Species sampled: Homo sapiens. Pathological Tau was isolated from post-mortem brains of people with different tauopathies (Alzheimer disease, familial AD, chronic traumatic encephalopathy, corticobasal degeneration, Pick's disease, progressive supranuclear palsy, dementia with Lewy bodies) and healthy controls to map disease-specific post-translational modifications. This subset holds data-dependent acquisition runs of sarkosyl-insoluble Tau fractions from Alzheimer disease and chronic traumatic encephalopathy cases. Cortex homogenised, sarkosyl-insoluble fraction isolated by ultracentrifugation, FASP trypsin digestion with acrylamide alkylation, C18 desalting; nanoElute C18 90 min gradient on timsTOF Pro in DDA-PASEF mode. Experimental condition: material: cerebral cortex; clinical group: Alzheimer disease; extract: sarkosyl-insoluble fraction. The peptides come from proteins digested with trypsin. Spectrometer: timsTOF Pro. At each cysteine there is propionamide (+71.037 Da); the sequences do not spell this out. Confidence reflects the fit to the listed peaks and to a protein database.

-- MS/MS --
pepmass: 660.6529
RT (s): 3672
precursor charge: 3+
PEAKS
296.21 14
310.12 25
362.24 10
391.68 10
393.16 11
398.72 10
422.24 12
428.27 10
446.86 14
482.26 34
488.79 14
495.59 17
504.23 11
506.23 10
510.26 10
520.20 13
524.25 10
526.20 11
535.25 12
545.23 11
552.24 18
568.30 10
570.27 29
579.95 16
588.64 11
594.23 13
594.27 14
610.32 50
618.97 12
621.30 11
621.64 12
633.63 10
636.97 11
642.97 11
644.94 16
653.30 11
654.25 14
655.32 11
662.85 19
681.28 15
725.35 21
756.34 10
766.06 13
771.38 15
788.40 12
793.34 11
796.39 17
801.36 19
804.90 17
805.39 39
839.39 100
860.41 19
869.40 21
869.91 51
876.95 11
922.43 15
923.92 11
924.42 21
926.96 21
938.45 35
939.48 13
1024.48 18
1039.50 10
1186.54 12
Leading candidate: EIEN(deam)GHIFTVNDQFTSK
Chance of being right: 0.95
Could also be: n/a
Modifications: deamidation on N4; Elemental formula: C87H130N22O31; Error: +4.9 ppm; Explained intensity: 36%; Bonds covered: 9 of 16; Source protein: Cullin-3 (CUL3, Q13618); Taxon: Homo sapiens; Order not fixed by the main ion series: E1-I2, N4-H6, I7-F8, F14-K17
Peak identities:
mz,ion
839.39,y7
610.32,y5
938.45,y8
482.26,y4
310.12,internal N(deam)GH
869.40,y15++
924.42,b8-NH3
725.35,y6
860.41,y15-H2O++
1024.48,b9-H2O
804.90,y14++
796.39,y14-NH3++
681.28,b6
1039.50,y9